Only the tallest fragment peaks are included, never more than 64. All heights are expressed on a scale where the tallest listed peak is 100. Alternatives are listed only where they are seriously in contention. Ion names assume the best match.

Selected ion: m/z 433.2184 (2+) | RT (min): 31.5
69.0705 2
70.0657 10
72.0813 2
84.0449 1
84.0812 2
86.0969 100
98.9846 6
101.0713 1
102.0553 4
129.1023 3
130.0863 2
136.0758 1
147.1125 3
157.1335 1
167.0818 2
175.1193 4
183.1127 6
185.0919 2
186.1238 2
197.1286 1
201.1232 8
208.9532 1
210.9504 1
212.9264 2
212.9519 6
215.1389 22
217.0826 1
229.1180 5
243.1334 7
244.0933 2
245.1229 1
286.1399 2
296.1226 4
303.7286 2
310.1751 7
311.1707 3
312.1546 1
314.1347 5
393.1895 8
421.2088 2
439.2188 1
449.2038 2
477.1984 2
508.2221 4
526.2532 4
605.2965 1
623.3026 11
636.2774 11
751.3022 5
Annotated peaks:
mz,ion
147.1125,y1 +K
310.1751,y2 +Y
439.2188,y3 +E
526.2532,y4 +S
623.3026,y5 +P
312.1546,y5++
243.1334,b2 +IE
129.1023,y1-H2O
130.0863,y1-NH3
421.2088,y3-H2O
605.2965,y5-H2O
215.1389,a2
167.0818,int PS-H2O
185.0919,int PS
217.0826,int SE
296.1226,int EPS-H2O
314.1347,int EPS
477.1984,int PSEY
70.0657,Imm-P
84.0449,Imm-E-H2O
84.0812,Imm-K-NH3
86.0969,Imm-L/I
102.0553,Imm-E
136.0758,Imm-Y
Candidate: IEPSEYK (prob. 0.98)
Chemical formula: C39H60N8O14
Matched intensity: 69%
Cleavages seen: 5 of 6
Measured neutral mass: 864.422 Da
Order not shown by the fragments: I1-E2

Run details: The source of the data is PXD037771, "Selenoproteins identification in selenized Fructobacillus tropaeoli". Species of origin: Fructobacillus tropaeoli. Sample conditions: strain: CRL 2034; material: cell-free extract; medium: MRSf; time: 24 h growth; extract: size-exclusion chromatography selenium peak fraction, trypsin digest. Cleavage enzyme: trypsin. For these measurements the instrument was Q Exactive HF and fragmentation was done by HCD.